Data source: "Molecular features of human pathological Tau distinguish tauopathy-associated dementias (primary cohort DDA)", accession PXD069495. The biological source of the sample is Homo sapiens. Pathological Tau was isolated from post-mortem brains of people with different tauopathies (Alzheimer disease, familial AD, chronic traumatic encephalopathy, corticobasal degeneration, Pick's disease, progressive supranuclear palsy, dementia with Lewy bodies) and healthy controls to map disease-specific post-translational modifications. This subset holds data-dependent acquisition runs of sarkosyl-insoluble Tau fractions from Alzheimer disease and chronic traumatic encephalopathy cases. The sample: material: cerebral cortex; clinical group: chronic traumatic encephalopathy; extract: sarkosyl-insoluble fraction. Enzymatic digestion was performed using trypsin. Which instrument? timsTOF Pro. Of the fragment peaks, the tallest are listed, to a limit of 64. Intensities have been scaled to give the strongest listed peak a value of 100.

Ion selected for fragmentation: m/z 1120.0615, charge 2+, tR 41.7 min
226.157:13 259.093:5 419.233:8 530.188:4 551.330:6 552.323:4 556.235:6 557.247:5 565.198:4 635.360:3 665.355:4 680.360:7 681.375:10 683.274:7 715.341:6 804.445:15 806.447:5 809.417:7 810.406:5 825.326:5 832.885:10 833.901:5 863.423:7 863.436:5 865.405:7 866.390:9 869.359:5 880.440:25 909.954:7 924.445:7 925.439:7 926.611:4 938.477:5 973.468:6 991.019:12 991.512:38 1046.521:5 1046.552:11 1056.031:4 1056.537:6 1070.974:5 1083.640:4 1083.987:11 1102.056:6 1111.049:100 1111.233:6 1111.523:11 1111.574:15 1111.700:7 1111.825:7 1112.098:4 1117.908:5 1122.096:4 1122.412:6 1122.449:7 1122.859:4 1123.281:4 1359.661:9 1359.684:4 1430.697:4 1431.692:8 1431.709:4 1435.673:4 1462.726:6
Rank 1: EEPKPVEAPAANSDQTVTVKE, likely, 65%
Neutral mass: 2238.108 Da
Labelled peaks:
  226.157 internal PK
  259.093 b2
  556.235 internal PAANSD
  680.360 b6
  804.445 y7
  809.417 b7
  832.885 b16++
  863.423 b8-NH3
  880.440 b8
  924.445 b18-NH3++
  973.468 b19-H2O++
  991.019 y19++
  1046.521 b20++
  1111.049 precursor-H2O++
  1111.523 precursor-NH3++
  1359.684 y13
  1430.697 y14
  1431.709 y14 isotope
  1435.673 b14